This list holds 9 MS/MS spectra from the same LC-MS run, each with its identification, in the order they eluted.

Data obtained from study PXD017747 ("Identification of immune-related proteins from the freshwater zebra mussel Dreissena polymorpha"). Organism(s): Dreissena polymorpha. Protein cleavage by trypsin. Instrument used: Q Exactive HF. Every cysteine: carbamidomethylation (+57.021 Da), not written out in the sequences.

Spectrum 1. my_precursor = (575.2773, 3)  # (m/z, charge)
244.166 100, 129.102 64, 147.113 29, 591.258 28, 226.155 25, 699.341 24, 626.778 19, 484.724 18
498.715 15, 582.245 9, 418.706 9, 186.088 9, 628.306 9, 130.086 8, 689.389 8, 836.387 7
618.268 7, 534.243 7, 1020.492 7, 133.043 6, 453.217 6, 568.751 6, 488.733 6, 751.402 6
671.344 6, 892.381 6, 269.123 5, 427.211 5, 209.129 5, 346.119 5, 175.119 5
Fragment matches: 147.113 -> y(1), 244.166 -> y(2), 628.306 -> b(5), 699.341 -> b(6), 418.706 -> b(7)++, 498.715 -> b(8)++, 534.243 -> b(9)++, 591.258 -> b(10)++, 626.778 -> b(11)++, 129.102 -> y(1)-H2O, 130.086 -> y(1)-NH3, 226.155 -> y(2)-H2O, 618.268 -> b(11)-NH3++, 671.344 -> a(6), 186.088 -> internal AN, 346.119 -> internal CAN, 133.043 -> imm(C(cam))
Likeliest peptide: QRVDEAHCANAIDPK [99%]
Molecular formula: C70H114N24O25S
Backbone bonds with an ion: 9 of 14
From protein: Methyltransferase domain-containing protein (DPMN_097580, A0A9D4LBD6)
Observed mass: 1722.810 Da

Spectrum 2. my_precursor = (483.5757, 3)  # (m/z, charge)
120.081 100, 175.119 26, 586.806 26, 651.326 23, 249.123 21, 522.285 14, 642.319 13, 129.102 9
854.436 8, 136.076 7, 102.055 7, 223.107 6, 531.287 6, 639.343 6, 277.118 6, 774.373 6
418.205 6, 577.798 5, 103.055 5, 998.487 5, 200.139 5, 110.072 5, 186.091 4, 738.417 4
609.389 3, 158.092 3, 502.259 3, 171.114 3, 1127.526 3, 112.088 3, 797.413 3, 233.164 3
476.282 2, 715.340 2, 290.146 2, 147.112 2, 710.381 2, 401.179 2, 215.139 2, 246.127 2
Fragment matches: 175.119 -> y(1), 290.146 -> y(2), 418.205 -> y(3), 531.287 -> y(4), 774.373 -> y(6), 522.285 -> y(8)++, 586.806 -> y(9)++, 651.326 -> y(10)++, 277.118 -> b(2), 158.092 -> y(1)-NH3, 401.179 -> y(3)-NH3, 642.319 -> y(5)-H2O, 577.798 -> y(9)-H2O++, 249.123 -> a(2), 102.055 -> imm(E), 112.088 -> imm(R-NH3), 120.081 -> imm(F)
Likeliest peptide: FEELRNEIQDR [99%]
Molecular formula: C61H97N19O22
Backbone bonds with an ion: 8 of 10
From protein: Peroxidasin (DPMN_039541, A0A9D4CW58)
Observed mass: 1447.705 Da

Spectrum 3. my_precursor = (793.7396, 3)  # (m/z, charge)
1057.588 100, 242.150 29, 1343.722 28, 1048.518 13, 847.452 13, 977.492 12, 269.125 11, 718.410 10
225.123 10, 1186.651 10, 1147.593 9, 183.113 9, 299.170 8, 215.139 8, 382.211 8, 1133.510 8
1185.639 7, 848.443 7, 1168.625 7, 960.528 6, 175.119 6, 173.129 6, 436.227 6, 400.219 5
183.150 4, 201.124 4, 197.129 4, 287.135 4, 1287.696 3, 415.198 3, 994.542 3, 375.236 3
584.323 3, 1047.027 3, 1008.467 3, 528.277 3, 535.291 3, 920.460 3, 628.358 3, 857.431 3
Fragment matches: 436.227 -> y(4), 535.291 -> y(5), 920.460 -> y(8), 977.492 -> y(9), 1048.518 -> y(10), 1147.593 -> y(11), 201.124 -> b(2), 183.113 -> b(2)-H2O, 173.129 -> a(2)
Likeliest peptide: VTSPFTENKEVVAGFTHVGTMK [90%]
Molecular formula: C106H167N27O33S
Backbone bonds with an ion: 7 of 21
From protein: Uncharacterized protein (DPMN_105037, A0A9D4HGB3)
Observed mass: 2378.197 Da
Probably mixed in: LQGTQPIETLETVR (2+, m/z 792.94): 175.119 -> y(1), 242.150 -> b(2), 299.170 -> b(3), 375.236 -> y(3), 400.219 -> b(4), 528.277 -> b(5), 718.410 -> y(6), 847.452 -> y(7), 1057.588 -> y(9), 1343.722 -> y(12)

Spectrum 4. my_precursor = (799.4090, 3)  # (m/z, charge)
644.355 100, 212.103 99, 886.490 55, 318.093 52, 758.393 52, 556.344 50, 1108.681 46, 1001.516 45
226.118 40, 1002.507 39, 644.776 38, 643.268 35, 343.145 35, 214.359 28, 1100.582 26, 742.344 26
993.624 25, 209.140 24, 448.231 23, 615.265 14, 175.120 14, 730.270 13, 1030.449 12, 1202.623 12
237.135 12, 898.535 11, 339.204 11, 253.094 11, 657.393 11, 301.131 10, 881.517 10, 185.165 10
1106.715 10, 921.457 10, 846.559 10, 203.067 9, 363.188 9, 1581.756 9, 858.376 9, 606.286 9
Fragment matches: 556.344 -> y(5), 657.393 -> y(6), 898.535 -> y(8), 1108.681 -> y(10), 203.067 -> b(2), 318.093 -> b(3), 644.776 -> b(12)++, 881.517 -> y(8)-NH3, 339.204 -> internal PIQ
Likeliest peptide: SDDLKDGSFAHDPIQLTPQALK [90%]
Molecular formula: C105H166N28O36
Backbone bonds with an ion: 6 of 21
From protein: Integrin beta (DPMN_058426, A0A9D4HFH2)
Observed mass: 2395.205 Da

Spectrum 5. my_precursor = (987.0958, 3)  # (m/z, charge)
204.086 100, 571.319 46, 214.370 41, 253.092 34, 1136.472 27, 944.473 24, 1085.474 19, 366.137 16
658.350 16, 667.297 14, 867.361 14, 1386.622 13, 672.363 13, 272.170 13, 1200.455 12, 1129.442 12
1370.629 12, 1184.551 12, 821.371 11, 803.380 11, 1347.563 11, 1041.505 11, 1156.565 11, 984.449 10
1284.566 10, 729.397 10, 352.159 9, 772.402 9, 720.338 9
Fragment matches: 667.297 -> y(5), 867.361 -> y(7), 1129.442 -> y(9), 1200.455 -> y(10), 1347.563 -> y(11), 720.338 -> b(6), 821.371 -> b(7), 984.449 -> b(8), 1085.474 -> b(9), 1184.551 -> b(10), 1370.629 -> b(12), 1136.472 -> y(10)-CH4SO, 352.159 -> b(6)-NH3++, 803.380 -> b(7)-H2O, 1156.565 -> a(10)
Likeliest peptide: YDRGEVTYTVGENQFADM(+15.99)AEDEFEK [90%]
Molecular formula: C127H183N31O49S
Backbone bonds with an ion: 11 of 24
Observed mass: 2958.266 Da

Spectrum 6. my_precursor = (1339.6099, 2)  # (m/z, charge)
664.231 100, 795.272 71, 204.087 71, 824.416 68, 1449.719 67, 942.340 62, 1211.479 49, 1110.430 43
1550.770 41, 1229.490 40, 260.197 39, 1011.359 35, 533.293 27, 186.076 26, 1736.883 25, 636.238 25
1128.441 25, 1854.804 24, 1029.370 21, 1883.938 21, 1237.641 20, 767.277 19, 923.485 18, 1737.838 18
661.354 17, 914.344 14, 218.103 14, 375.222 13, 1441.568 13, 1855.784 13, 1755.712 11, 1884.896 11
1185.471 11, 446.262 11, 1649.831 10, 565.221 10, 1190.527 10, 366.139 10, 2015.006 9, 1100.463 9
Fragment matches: 260.197 -> y(2), 375.222 -> y(3), 446.262 -> y(4), 533.293 -> y(5), 661.354 -> y(6), 824.416 -> y(7), 923.485 -> y(8), 1237.641 -> y(11), 1449.719 -> y(13), 1550.770 -> y(14), 1649.831 -> y(15), 1736.883 -> y(16), 1883.938 -> y(17), 664.231 -> b(7), 795.272 -> b(8), 942.340 -> b(9), 1029.370 -> b(10), 1128.441 -> b(11), 1229.490 -> b(12), 1441.568 -> b(14), 1755.712 -> b(17), 1854.804 -> b(18), 1011.359 -> b(10)-H2O, 1110.430 -> b(11)-H2O, 1211.479 -> b(12)-H2O, 636.238 -> a(7), 767.277 -> a(8), 914.344 -> a(9)
Likeliest peptide: (-17.03)-QDGGGEHMFSVTPDNSLVYQSADLK [99%]
Molecular formula: C115H172N30O42S
Backbone bonds with an ion: 14 of 24
Observed mass: 2677.205 Da

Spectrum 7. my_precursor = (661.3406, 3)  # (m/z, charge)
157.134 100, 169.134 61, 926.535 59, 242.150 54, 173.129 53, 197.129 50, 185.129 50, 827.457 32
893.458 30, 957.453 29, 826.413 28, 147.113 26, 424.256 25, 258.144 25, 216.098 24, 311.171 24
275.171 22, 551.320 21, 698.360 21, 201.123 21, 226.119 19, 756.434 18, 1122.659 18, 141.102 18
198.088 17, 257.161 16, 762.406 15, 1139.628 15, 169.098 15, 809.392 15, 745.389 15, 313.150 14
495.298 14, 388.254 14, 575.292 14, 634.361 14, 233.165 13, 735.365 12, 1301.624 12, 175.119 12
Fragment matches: 147.113 -> y(1), 275.171 -> y(2), 388.254 -> y(3), 551.320 -> y(4), 698.360 -> y(5), 826.413 -> y(6), 957.453 -> y(7), 1301.624 -> y(11), 735.365 -> y(13)++, 185.129 -> b(2), 242.150 -> b(3), 257.161 -> y(2)-H2O, 258.144 -> y(2)-NH3, 634.361 -> y(5)-CH4SO, 809.392 -> y(6)-NH3, 893.458 -> y(7)-CH4SO, 495.298 -> b(6)-H2O, 157.134 -> a(2), 141.102 -> internal PA-CO, 169.098 -> internal PA, 173.129 -> internal SL-CO, 198.088 -> internal GAS-H2O, 201.123 -> internal SL, 216.098 -> internal GAS, 226.119 -> internal PAG, 313.150 -> internal PAGS
Likeliest peptide: ALGASLPAGSSLMQM(+15.99)YLQK [99%]
Molecular formula: C86H144N22O27S2
Backbone bonds with an ion: 11 of 18
From protein: Vitellogenin domain-containing protein (DPMN_192633, A0A9D4BFA6)
Observed mass: 1981.000 Da

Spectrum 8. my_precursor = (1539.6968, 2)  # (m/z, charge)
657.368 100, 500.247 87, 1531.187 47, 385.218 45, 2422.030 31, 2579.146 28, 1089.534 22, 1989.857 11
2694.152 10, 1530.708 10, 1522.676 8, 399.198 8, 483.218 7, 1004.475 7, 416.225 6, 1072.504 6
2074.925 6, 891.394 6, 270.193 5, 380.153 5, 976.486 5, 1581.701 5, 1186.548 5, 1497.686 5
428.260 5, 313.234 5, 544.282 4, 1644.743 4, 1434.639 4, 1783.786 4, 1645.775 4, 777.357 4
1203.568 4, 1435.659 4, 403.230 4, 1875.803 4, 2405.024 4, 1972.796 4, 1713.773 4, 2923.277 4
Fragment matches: 416.225 -> y(4), 544.282 -> y(5), 657.368 -> y(6), 1089.534 -> y(10), 1203.568 -> y(11), 1434.639 -> y(13), 1581.701 -> y(14), 1783.786 -> y(16), 2074.925 -> y(19), 2579.146 -> y(23), 2694.152 -> y(24), 270.193 -> b(2), 385.218 -> b(3), 500.247 -> b(4), 777.357 -> b(6), 891.394 -> b(7), 1004.475 -> b(8), 1497.686 -> b(13), 1644.743 -> b(14), 1875.803 -> b(16), 1989.857 -> b(17), 2422.030 -> b(21), 399.198 -> y(4)-NH3, 1072.504 -> y(10)-NH3, 1186.548 -> y(11)-NH3, 483.218 -> b(4)-NH3, 2405.024 -> b(21)-NH3, 976.486 -> a(8), 1530.708 -> precursor-H2O++, 1531.187 -> precursor-NH3++
Likeliest peptide: RLDDNYNIGSFAMFACNPGYDLQGPSR [99%]
Molecular formula: C133H196N38O43S2
Backbone bonds with an ion: 14 of 26
From protein: Sushi, von Willebrand factor type A, EGF and pentraxin domain-containing protein 1 (DPMN_153624, A0A9D4J685)
Observed mass: 3077.379 Da

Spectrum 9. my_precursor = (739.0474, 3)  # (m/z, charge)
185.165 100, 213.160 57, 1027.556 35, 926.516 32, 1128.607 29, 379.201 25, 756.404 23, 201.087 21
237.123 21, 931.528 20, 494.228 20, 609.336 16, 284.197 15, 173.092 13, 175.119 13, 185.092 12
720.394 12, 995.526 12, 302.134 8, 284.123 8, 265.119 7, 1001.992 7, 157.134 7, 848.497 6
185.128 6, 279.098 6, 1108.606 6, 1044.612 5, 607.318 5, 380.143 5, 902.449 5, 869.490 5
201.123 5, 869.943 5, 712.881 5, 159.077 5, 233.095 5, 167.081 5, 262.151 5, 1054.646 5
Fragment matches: 379.201 -> y(3), 494.228 -> y(4), 607.318 -> y(5), 720.394 -> y(6), 848.497 -> y(7), 995.526 -> y(8), 1108.606 -> y(9), 1001.992 -> y(17)++, 213.160 -> b(2), 284.197 -> b(3), 931.528 -> y(8)-CH4SO, 1044.612 -> y(9)-CH4SO, 185.165 -> a(2), 157.134 -> internal LA-CO, 173.092 -> internal AE-CO, 185.128 -> internal LA, 201.087 -> internal AE, 233.095 -> internal TM, 237.123 -> internal TY-CO, 265.119 -> internal TY, 279.098 -> internal YD, 284.123 -> internal AET-H2O, 302.134 -> internal AET, 380.143 -> internal TYD
Likeliest peptide: VLAETYDSDLIM(+15.99)KLIDTMK [99%]
Molecular formula: C97H163N21O33S2
Backbone bonds with an ion: 9 of 18
From protein: Vitellogenin domain-containing protein (DPMN_192633, A0A9D4BFA6)
Observed mass: 2214.120 Da